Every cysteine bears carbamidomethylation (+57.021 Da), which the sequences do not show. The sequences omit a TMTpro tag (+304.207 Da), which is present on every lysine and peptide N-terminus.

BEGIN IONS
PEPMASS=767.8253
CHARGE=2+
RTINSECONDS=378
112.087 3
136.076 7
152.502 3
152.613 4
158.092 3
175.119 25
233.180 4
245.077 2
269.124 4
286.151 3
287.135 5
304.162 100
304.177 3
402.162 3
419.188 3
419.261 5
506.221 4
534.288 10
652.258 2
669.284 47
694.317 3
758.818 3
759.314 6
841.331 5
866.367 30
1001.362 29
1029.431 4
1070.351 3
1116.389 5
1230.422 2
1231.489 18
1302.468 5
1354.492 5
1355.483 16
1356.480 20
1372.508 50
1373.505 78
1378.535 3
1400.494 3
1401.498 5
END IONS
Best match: NDCGDYSDER [0.99]
Molecular formula: C54[13C]7H92N16[15N]2O26S; Theoretical neutral mass: 1533.6326 Da; Precursor mass error: +2.2 ppm; Explained intensity: 61%; Cleavages seen: 8 of 9
Assigned peaks: imm R-NH3 = 112.087 | imm Y = 136.076 | y1-NH3 = 158.092 | y1 = 175.119 | DE internal = 245.077 | y2-H2O = 286.151 | y2-NH3 = 287.135 | y2 = 304.162 | y3-NH3 = 402.162 | y3 = 419.188 | b1 = 419.261 | y4 = 506.221 | b2 = 534.288 | y5-NH3 = 652.258 | y5 = 669.284 | b3 = 694.317 | p-H2O++ = 758.818 | p-NH3++ = 759.314 | y7 = 841.331 | b5 = 866.367 | y8 = 1001.362 | b6 = 1029.431 | y9 = 1116.389 | b8 = 1231.489

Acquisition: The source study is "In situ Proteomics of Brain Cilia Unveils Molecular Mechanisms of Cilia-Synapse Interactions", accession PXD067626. Sample source (organism): Mus musculus. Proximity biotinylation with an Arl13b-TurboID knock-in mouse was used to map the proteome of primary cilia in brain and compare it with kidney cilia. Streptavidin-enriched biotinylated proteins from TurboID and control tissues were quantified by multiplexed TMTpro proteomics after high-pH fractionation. The sample: extract: streptavidin-enriched biotinylated proteins; fraction: fraction 1. Proteolysis: trypsin. Peptides were fragmented with HCD.